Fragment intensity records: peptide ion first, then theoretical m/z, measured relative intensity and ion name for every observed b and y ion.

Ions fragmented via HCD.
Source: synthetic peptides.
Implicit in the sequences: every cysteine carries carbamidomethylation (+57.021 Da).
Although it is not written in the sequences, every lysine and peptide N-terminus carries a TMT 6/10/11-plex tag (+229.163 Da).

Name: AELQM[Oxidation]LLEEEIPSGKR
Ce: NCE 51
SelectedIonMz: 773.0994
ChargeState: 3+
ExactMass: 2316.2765
mz_array: [175.119, 295.203, 301.207, 387.245, 430.250, 443.787, 508.309, 532.377, 543.334, 572.830, 589.398, 671.393, 676.430, 773.483, 818.428, 886.567, 931.512, 1015.610, 1144.652, 1273.695, 1386.779]
intensity_array: [250, 20, 320, 100, 999, 50, 10, 10, 639, 20, 30, 719, 30, 270, 70, 50, 20, 30, 30, 30, 10]
assignment: ["y1", "y3^2", "b1", "y5^2", "b2", "y6^2", "y7^2", "y2", "b3", "y8^2", "y3", "b4", "y4", "y5", "b5", "y6", "b6", "y7", "y8", "y9", "y10"]

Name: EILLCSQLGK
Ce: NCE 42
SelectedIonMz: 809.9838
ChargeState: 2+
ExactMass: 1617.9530
mz_array: [359.213, 376.276, 433.297, 472.297, 546.381, 585.381, 674.440, 698.465, 761.472, 858.496, 921.503, 945.528, 1034.587, 1073.586, 1147.671, 1260.755]
intensity_array: [999, 260, 380, 709, 210, 549, 70, 230, 130, 100, 140, 50, 80, 50, 40, 20]
assignment: ["b1", "y1", "y2", "b2", "y3", "b3", "y4", "b4", "y5", "b5", "y6", "b6", "y7", "b7", "y8", "y9"]

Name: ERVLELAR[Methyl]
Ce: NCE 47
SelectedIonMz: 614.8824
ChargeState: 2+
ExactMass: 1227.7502
mz_array: [189.135, 260.172, 359.213, 364.237, 373.256, 428.758, 435.780, 485.300, 502.298, 515.314, 614.382, 615.382, 714.451, 727.466, 856.509, 969.593]
intensity_array: [999, 70, 120, 30, 150, 180, 20, 30, 50, 80, 20, 170, 60, 30, 140, 30]
assignment: ["y1", "y2", "b1", "b4^2", "y3", "b5^2", "y7^2", "b6^2", "y4", "b2", "b3", "y5", "y6", "b4", "b5", "b6"]

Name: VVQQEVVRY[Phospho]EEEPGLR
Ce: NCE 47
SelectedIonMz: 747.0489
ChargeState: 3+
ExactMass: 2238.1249
mz_array: [173.116, 175.119, 221.642, 288.203, 329.239, 345.224, 428.307, 442.277, 556.366, 571.320, 584.356, 684.424, 700.362, 770.392, 813.467, 829.405, 912.535, 1011.604, 1072.435]
intensity_array: [40, 979, 10, 80, 699, 60, 500, 999, 320, 80, 10, 130, 50, 10, 150, 40, 50, 20, 30]
assignment: ["y3^2", "y1", "y4^2", "y2", "b1", "y3", "b2", "y4", "b3", "y5", "b8^2", "b4", "y6", "b10^2", "b5", "y7", "b6", "b7", "y8"]

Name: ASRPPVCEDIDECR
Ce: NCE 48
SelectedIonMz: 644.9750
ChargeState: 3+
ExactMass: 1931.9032
mz_array: [175.119, 272.674, 301.207, 321.200, 335.150, 369.727, 388.239, 404.169, 419.261, 464.192, 544.340, 563.797, 579.219, 621.311, 677.853, 692.303, 695.292, 735.366, 807.330, 936.373, 1096.403, 1195.472, 1241.615, 1292.525, 1389.577]
intensity_array: [739, 43, 376, 43, 999, 29, 203, 14, 72, 695, 58, 58, 101, 521, 14, 246, 14, 116, 101, 43, 87, 29, 43, 43, 43]
assignment: ["y1", "b3^2", "b1", "b4^2", "y2", "b5^2", "b2", "y6^2", "b6^2", "y3", "b3", "b8^2", "y4", "b9^2", "b10^2", "y5", "y11^2", "b11^2", "y6", "y7", "y8", "y9", "b9", "y10", "y11"]

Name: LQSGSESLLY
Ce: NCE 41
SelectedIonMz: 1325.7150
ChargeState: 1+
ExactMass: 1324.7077
mz_array: [343.254, 471.313, 558.345, 615.366, 702.398, 831.441, 918.473, 1031.557]
intensity_array: [999, 739, 250, 280, 300, 619, 390, 30]
assignment: ["b1", "b2", "b3", "b4", "b5", "b6", "b7", "b8"]

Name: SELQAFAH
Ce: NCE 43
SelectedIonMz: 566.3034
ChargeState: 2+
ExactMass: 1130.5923
mz_array: [156.077, 227.114, 317.202, 374.182, 446.245, 559.329, 687.387, 758.425, 905.493]
intensity_array: [999, 180, 80, 20, 519, 460, 699, 350, 60]
assignment: ["y1", "y2", "b1", "y3", "b2", "b3", "b4", "b5", "b6"]

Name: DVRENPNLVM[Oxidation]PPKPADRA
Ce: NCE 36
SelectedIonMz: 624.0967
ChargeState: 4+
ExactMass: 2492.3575
mz_array: [246.156, 300.687, 345.197, 365.208, 422.230, 492.295, 527.778, 529.273, 540.822, 584.320, 600.367, 614.339, 633.854, 655.705, 707.372, 717.063, 729.409]
intensity_array: [428, 143, 999, 143, 285, 143, 571, 285, 856, 856, 143, 285, 714, 285, 143, 428, 143]
assignment: ["y2", "b3^2", "b1", "b4^2", "b5^2", "y7^2", "b7^2", "y5", "y8^2", "b8^2", "b3", "y9^2", "b9^2", "b13^3", "b10^2", "y17^3", "b4"]

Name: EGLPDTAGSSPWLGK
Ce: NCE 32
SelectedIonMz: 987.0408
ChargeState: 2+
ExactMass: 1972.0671
mz_array: [359.213, 376.276, 416.234, 433.297, 529.318, 546.381, 626.371, 722.885, 732.461, 741.398, 779.427, 829.513, 842.446, 913.483, 916.545, 970.504, 1003.577, 1057.536, 1060.599, 1131.636, 1144.568, 1232.684, 1347.711, 1427.700, 1444.763, 1540.785, 1557.847, 1597.806, 1614.869]
intensity_array: [270, 370, 280, 430, 999, 200, 30, 60, 40, 500, 10, 519, 120, 150, 160, 70, 70, 90, 200, 100, 170, 350, 50, 80, 639, 90, 30, 80, 100]
assignment: ["b1", "y1", "b2", "y2", "b3", "y3", "b4", "y12^2", "y4", "b5", "y13^2", "y5", "b6", "b7", "y6", "b8", "y7", "b9", "y8", "y9", "b10", "y10", "y11", "b12", "y12", "b13", "y13", "b14", "y14"]

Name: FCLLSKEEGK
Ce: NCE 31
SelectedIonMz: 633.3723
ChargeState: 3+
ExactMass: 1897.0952
mz_array: [376.276, 377.239, 433.297, 524.824, 537.269, 562.340, 568.340, 604.367, 624.882, 650.353, 668.889, 681.424, 691.382, 733.410, 761.439, 763.437, 850.469, 1135.672]
intensity_array: [220, 440, 629, 210, 340, 460, 559, 390, 440, 340, 659, 370, 400, 579, 999, 330, 130, 140]
assignment: ["y1", "b1", "y2", "y5^2", "b2", "y3", "y6^2", "b6^2", "y7^2", "b3", "b7^2", "y8^2", "y4", "b8^2", "y9^2", "b4", "b5", "y6"]